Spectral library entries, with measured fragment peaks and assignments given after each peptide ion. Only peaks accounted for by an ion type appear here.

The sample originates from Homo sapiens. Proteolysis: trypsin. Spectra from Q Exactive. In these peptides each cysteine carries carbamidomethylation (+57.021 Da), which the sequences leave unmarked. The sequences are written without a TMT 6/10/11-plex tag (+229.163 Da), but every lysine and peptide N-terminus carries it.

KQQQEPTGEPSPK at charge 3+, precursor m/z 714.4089
- (473.328, 100.0) y2
- (657.413, 82.6) y4
- (1100.645, 69.0) b5
- (1072.655, 58.7) a5
- (230.170, 55.2) intact tag
- (971.602, 48.0) b4
- (943.612, 37.0) a4
- (843.547, 26.9) b3
- (1041.581, 22.7) y8
- (1484.815, 20.7) b9
- (376.277, 18.9) y1
- (815.551, 17.4) a3
- (1298.746, 13.9) b7
- (843.472, 13.3) y6
- (560.359, 12.7) y3
- (1197.684, 12.7) b6
- (358.243, 12.0) b2 2+
- (385.172, 11.9) int. EPTG
- (1355.767, 11.7) b8
- (237.168, 11.2) y2 2+
- (157.097, 9.1) int. PS-CO
- (587.424, 9.0) b1
- (199.108, 8.2) int. PT
- (171.112, 7.9) int. PT-CO
- (944.527, 4.4) y7
- (708.746, 3.7) parent-NH3 3+
- (669.874, 3.5) b8-NH3 2+
- (185.090, 3.3) int. PS
- (294.218, 3.3) b1 2+
- (639.397, 3.0) y4-H2O
- (1023.576, 2.9) y8-H2O
- (1170.623, 2.7) y9
- (521.299, 2.6) y8 2+
- (542.321, 2.5) b5-NH3 2+
- (329.211, 2.5) y4 2+
- (734.398, 2.3) b9-NH3 2+
- (786.450, 2.3) y5
Probability: 99%

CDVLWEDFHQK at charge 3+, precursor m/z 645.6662
- (110.071, 100.0) immonium H
- (717.381, 91.1) b4
- (505.228, 87.5) b2
- (504.335, 87.1) y2
- (604.297, 79.0) b3
- (376.276, 72.9) y1
- (230.170, 61.3) intact tag
- (641.394, 58.6) y3
- (159.092, 49.0) immonium W
- (1147.531, 46.3) b7
- (120.081, 29.7) immonium F
- (487.309, 27.1) y2-NH3
- (903.466, 20.1) b5
- (285.135, 13.0) int. FH
- (1032.511, 12.3) b6
- (576.301, 11.9) a3
- (788.461, 9.7) y4
- (875.463, 9.4) a5
- (689.386, 8.9) a4
- (486.325, 8.7) y2-H2O
- (390.202, 8.5) b1
- (257.140, 8.2) int. FH-CO
- (1294.602, 7.6) b8
- (102.055, 6.5) immonium E
- (266.125, 5.5) int. HQ
- (1218.603, 4.5) y7
- (362.205, 4.5) a1
- (316.129, 4.1) int. WE
- (394.734, 3.1) y4 2+
- (431.158, 2.8) int. WED
- (400.163, 2.5) int. DFH
- (300.171, 2.4) int. LW
Probability: 99%

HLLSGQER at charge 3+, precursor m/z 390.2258
- (230.170, 100.0) intact tag
- (367.229, 81.3) b1
- (339.234, 42.8) a1
- (110.071, 40.4) immonium H
- (175.119, 25.9) y1
- (576.273, 19.6) y5
- (480.313, 14.8) b2
- (184.118, 8.6) b1 2+
- (158.092, 8.1) y1-NH3
- (489.240, 6.7) y4
- (101.071, 5.5) immonium Q
- (112.087, 4.7) immonium R-NH3
- (102.055, 4.5) immonium E
- (452.317, 4.4) a2
- (689.356, 4.0) y6
- (273.119, 3.3) int. SGQ
- (186.087, 3.2) int. GQ
- (304.161, 3.2) y2
- (145.061, 3.1) int. SG
- (415.195, 2.8) y3-NH3
- (258.108, 2.1) int. QE
- (559.246, 1.9) y5-NH3
- (472.217, 1.7) y4-NH3
- (255.108, 1.6) int. SGQ-H2O
- (671.353, 1.4) y6-H2O
- (432.220, 1.4) y3
- (286.151, 1.4) y2-H2O
- (240.097, 1.3) int. QE-H2O
Probability: 99%

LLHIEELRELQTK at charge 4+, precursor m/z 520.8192
- (110.071, 100.0) immonium H
- (456.338, 69.0) b2
- (1374.779, 42.4) y9
- (593.397, 38.5) b3
- (230.170, 36.1) intact tag
- (343.254, 34.3) b1
- (376.276, 28.2) y1
- (1487.864, 17.0) y10
- (1116.693, 15.4) y7
- (477.324, 13.7) y2
- (565.402, 13.5) a3
- (1245.737, 11.2) y8
- (315.259, 8.4) a1
- (1356.766, 6.6) y9-H2O
- (428.343, 6.0) a2
- (605.382, 5.5) y3
- (588.356, 4.7) y3-NH3
- (964.565, 4.5) b6
- (718.465, 4.2) y4
- (847.509, 4.1) y5
- (215.139, 3.7) int. IE-CO
- (251.150, 3.5) int. LH
- (223.156, 3.3) int. LH-CO
- (835.522, 2.7) b5
- (1227.726, 2.5) y8-H2O
- (259.092, 2.5) int. EE
- (243.134, 2.3) int. IE
- (493.298, 2.0) y6-H2O 2+
- (1475.875, 1.9) b10
- (528.278, 1.8) int. EELR
- (1624.924, 1.7) y11
- (1215.731, 1.7) b8-H2O
- (1003.610, 1.6) y6
- (1603.938, 1.6) b11
- (829.497, 1.5) y5-H2O
- (1470.844, 1.5) y10-NH3
Probability: 99%